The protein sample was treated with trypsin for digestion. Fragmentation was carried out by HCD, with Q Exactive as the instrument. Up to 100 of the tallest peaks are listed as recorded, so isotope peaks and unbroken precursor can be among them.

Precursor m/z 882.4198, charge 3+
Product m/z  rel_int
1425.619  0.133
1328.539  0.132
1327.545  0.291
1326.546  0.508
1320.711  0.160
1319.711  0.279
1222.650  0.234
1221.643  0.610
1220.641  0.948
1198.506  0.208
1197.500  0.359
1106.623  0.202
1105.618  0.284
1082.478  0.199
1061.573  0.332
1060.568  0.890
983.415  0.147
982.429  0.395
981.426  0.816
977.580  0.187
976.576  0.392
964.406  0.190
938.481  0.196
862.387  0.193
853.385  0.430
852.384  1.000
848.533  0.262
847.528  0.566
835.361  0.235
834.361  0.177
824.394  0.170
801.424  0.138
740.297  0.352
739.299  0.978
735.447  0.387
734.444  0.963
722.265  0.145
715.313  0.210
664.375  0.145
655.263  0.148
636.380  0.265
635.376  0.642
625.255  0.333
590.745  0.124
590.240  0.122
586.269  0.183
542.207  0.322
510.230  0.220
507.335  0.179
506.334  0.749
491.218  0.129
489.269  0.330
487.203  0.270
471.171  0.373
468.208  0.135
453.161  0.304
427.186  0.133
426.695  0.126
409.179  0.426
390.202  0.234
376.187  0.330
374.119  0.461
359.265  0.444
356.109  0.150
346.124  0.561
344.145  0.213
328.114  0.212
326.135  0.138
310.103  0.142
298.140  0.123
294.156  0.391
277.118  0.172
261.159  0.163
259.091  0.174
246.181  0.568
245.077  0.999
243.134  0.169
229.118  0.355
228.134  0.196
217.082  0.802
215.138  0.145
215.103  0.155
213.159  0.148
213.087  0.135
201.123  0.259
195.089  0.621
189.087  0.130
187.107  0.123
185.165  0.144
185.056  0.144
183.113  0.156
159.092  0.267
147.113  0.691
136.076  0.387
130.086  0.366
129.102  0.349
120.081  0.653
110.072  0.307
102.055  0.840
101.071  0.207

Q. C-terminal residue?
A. K = lysine.

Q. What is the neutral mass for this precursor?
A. 2644.238 Da, which is the difference m/z − 1.00728 multiplied by 3.

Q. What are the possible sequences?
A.
- GHVDTDNLETDEVDEEIVEFLVK [99%]

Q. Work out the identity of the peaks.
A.
  147.113 y1
  246.181 y2
  359.265 y3
  506.334 y4
  635.376 y5
  734.444 y6
  847.528 y7
  976.576 y8
  1105.618 y9
  1220.641 y10
  1319.711 y11
  195.089 b2
  294.156 b3
  409.179 b4
  510.230 b5
  625.255 b6
  739.299 b7
  852.384 b8
  426.695 b8++
  981.426 b9
  491.218 b9++
  1082.478 b10
  1197.500 b11
  1326.546 b12
  1425.619 b13
  129.102 y1-H2O
  130.086 y1-NH3
  964.406 b9-NH3
  590.745 b11-NH3++
  655.263 b12-NH3++
  824.394 a8
  185.165 int IV-CO
  187.107 int VD-CO
  189.087 int DT-CO
  201.123 int EV-CO
  213.159 int IV
  215.103 int VD
  215.138 int LE-CO
  217.082 int DT
  228.134 int NL
  229.118 int EV
  243.134 int LE
  245.077 int DE
  259.091 int EE
  261.159 int FL
  277.118 int EF
  326.135 int DEV-H2O
  328.114 int ETD-H2O
  344.145 int DEV
  346.124 int ETD
  356.109 int DEE-H2O
  374.119 int DEE
  376.187 int VEF
  390.202 int EFL
  487.203 int DEEI
  489.269 int IVEF
  102.055 immonium E
  110.072 immonium H
  120.081 immonium F
  507.335 y4 isotope
  636.380 y5 isotope
  735.447 y6 isotope
  740.297 b7 isotope
  848.533 y7 isotope
  853.385 b8 isotope
  977.580 y8 isotope
  982.429 b9 isotope
  1106.623 y9 isotope
  1198.506 b11 isotope
  1221.643 y10 isotope
  1222.650 y10 2nd isotope
  1320.711 y11 isotope
  1327.545 b12 isotope
  1328.539 b12 2nd isotope

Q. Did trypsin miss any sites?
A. Zero missed sites.

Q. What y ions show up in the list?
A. y1, y2, y3, y4, y5, y6, y7, y8, y9, y10 and y11.

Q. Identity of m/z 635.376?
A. m/z: 635.376 | Ion: y5 | Description: the last 5 residues (EFLVK), charge 1+